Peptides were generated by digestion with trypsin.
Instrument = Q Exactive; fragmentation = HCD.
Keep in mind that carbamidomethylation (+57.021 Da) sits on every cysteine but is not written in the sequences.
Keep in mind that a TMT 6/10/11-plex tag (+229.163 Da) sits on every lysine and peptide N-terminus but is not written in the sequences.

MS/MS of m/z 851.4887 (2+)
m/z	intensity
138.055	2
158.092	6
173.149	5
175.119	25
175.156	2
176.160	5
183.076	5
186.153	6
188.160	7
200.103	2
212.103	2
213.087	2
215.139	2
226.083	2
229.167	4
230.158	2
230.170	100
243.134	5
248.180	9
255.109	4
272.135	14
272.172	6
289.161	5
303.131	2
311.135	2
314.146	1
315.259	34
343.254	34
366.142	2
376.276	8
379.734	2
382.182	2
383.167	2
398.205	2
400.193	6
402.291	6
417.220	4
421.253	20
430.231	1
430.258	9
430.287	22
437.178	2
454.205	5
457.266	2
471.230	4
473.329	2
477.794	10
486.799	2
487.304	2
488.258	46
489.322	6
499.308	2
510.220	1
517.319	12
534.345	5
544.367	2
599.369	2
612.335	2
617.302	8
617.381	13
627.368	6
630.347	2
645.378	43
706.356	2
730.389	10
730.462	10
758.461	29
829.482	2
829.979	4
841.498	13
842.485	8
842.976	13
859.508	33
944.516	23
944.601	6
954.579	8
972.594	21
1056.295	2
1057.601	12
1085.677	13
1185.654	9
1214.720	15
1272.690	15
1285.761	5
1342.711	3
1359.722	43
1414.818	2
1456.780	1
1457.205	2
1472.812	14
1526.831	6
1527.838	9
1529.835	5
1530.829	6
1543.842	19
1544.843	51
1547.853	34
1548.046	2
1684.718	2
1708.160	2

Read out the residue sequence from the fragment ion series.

Given a precursor m/z of 851.4887 and a charge of 2+, the neutral mass equals 1700.963 Da.

y fragments, read from the C-terminus, starting with one water and one proton (19.018):
y1 175.119: +156.101 = R
y2 289.161: +114.042 = N
y3 417.220: +128.059 = Q
y4 488.258: +71.038 = A
y5 617.302: +129.044 = E
y6 730.389: +113.087 = L/I
y8 944.516: +214.127 = maybe L/I + T; order not shown
y9 1057.601: +113.085 = L/I
y10 1185.654: +128.053 = Q
y11 1272.690: +87.036 = S
y12 1359.722: +87.032 = S
Gap from the last y ion to MH+: 342.25 = L/I with the terminal +229.16

b ions in order from the N-terminus, measured from a proton (1.007):
b1 343.254: +342.247 = L/I with the terminal +229.16
b2 430.287: +87.033 = S
b3 517.319: +87.032 = S
b4 645.378: +128.059 = Q
b5 758.461: +113.083 = L/I
b6 859.508: +101.047 = T
b7 972.594: +113.086 = L/I
b8 1085.677: +113.083 = L/I
b9 1214.720: +129.043 = E
b10 1285.761: +71.041 = A
Last b ion to whole peptide (MH+, less water): 398.20 = an open gap

Peptide: LSSQITLLEAQNR | calculated mass: 1700.962 Da. These steps cannot tell L from I.

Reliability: 99%
Matched peaks: 158.09 is y1-NH3; 175.12 is y1; 200.10 is int AQ; 215.14 is int IT; 230.17 is tag ion; 243.13 is int LE; 272.14 is y2-NH3; 289.16 is y2; 303.13 is int SSQ; 314.15 is int AQN; 315.26 is a1; 343.25 is b1; 400.19 is y3-NH3; 402.29 is a2; 417.22 is y3; 430.23 is int SQIT; 430.29 is b2; 457.27 is int TLLE; 471.23 is y4-NH3; 488.26 is y4; 489.32 is a3; 499.31 is b3-H2O; 517.32 is b3; 617.30 is y5; 617.38 is a4; 627.37 is b4-H2O; 645.38 is b4; 730.39 is y6; 730.46 is a5; 758.46 is b5; 841.50 is b6-H2O; 842.49 is prec-H2O++; 842.98 is prec-NH3++; 859.51 is b6; 944.52 is y8; 944.60 is a7; 954.58 is b7-H2O; 972.59 is b7; 1057.60 is y9; 1085.68 is b8; 1185.65 is y10; 1214.72 is b9; 1272.69 is y11; 1285.76 is b10; 1359.72 is y12